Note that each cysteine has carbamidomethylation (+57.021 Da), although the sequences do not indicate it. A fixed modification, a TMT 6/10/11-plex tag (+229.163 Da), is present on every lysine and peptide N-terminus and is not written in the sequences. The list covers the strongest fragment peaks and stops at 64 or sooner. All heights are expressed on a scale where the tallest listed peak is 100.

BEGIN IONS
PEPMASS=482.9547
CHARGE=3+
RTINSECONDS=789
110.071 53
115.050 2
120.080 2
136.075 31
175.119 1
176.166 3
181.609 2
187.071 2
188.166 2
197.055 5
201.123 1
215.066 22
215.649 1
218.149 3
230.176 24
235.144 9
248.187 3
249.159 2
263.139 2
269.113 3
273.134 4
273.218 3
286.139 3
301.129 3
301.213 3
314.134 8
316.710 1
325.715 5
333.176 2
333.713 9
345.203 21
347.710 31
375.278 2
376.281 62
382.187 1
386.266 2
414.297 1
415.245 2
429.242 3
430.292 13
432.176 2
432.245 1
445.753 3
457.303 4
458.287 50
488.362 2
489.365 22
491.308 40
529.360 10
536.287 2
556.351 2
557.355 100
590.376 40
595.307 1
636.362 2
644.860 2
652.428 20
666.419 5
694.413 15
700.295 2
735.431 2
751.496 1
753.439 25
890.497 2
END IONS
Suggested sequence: DIVHYVDK, 0.99
Chemical formula: C61[13C]8H109N13[15N]2O18 | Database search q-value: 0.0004 | Species: Escherichia coli | Neutral mass: 1445.842 Da | Termini: one end was not made by the enzyme | Order not fixed by the main ion series: none
Peak annotations: [(110.071, "H immonium"), (136.075, "Y immonium"), (235.144, "internal YV-28"), (263.139, "internal YV"), (273.134, "internal HY-28"), (301.129, "internal HY"), (345.203, "b1"), (347.710, "b4^2+"), (376.281, "y1"), (429.242, "b5^2+"), (430.292, "a2"), (445.753, "y5^2+"), (458.287, "b2"), (491.308, "y2"), (529.360, "a3"), (536.287, "b7^2+"), (557.355, "b3"), (590.376, "y3"), (666.419, "a4"), (694.413, "b4"), (735.431, "y4-18"), (753.439, "y4"), (890.497, "y5")]

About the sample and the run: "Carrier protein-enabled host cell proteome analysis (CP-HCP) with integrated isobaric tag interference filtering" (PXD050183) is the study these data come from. Sample source (organism): Escherichia coli. DH5-alpha E. coli grown in LB, lysed, trypsin-digested, TMT-labelled and multiplexed with varying carrier proteome and BSA; analysed on Orbitrap Fusion by data-dependent MS2 or SPS-MS3 with real-time search. The sample: strain: DH5-alpha; material: cell lysate digest; medium: LB broth. Proteins were proteolysed with trypsin. Instrument and fragmentation method: Orbitrap Fusion, HCD.